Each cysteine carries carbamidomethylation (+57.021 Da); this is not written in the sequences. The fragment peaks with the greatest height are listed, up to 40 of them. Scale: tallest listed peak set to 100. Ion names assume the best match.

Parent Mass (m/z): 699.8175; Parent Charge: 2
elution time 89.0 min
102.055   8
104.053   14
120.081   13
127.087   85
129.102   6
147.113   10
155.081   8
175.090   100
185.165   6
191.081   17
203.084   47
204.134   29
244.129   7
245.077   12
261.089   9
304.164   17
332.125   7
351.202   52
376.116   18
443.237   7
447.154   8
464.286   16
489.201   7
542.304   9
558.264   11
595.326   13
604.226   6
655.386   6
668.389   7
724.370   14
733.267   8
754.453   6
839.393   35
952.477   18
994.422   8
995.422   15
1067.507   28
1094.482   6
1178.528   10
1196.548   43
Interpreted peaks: 147.113 y1, 204.134 y2, 351.202 y3, 464.286 y4, 595.326 y5, 724.370 y6, 839.393 y7, 952.477 y8, 1067.507 y9, 1196.548 y10, 203.084 b2, 332.125 b3, 447.154 b4, 129.102 y1-H2O, 1178.528 y10-H2O, 175.090 a2, 245.077 int(ED), 261.089 int(ME), 376.116 int(MED), 489.201 int(MEDL), 102.055 imm. E, 104.053 imm. M, 120.081 imm. F
Likeliest peptide: AMEDLDEMIFGK (0.99)
Formula: C60H95N13O21S2
Theoretical neutral mass: 1397.6207 Da
Precursor error: -0.2 ppm
Explained intensity: 70%
Bond coverage: 10 of 11

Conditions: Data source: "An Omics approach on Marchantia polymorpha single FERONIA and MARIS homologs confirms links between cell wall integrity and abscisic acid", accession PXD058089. The sample material stems from Marchantia polymorpha. Experimental condition: run type: fraction series; material: thallus with rhizoids; pooled conditions: Tak-1, Tak-2, Mpfer-1, Mpmri-1; extract: strong cation exchange fractionation; fraction: SCX fraction 5. The proteins were cleaved with trypsin. Recorded with HCD fragmentation (instrument: Q Exactive Plus).